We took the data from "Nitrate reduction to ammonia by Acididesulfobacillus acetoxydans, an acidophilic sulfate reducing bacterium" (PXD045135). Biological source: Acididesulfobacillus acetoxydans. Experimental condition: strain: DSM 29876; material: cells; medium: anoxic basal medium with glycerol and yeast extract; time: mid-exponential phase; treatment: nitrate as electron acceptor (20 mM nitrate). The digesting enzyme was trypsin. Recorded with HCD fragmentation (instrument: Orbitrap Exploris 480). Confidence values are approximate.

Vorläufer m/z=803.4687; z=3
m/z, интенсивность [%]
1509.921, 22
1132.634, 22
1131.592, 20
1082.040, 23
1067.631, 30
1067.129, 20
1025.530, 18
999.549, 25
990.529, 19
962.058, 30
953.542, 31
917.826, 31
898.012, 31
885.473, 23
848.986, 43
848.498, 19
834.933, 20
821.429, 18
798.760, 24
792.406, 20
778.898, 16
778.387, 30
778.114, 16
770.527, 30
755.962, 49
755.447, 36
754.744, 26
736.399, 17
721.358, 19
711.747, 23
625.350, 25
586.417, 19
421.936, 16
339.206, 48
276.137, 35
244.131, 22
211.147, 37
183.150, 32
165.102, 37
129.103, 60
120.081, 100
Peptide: FQPIQVGEPTIEEGIAILKGLR (fairly high)
Mods: none | Elemental formula: C110H182N28O32 | Calculated mass: 2407.3475 Da | Intensity explained: 38% | Bonds covered: 7 of 21 | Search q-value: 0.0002 | Observed mass: 2407.384 Da
Annotated peaks: 120.08: Imm-F; 276.14: b2; 339.21: QPI internal; 586.42: y5; 755.45: y14^2; 770.53: y7; 848.50: y16^2; 898.01: y17^2; 953.54: y18-17^2; 962.06: y18^2; 1067.13: y20^2; 1067.63: y20^2 iso1; 1509.92: y14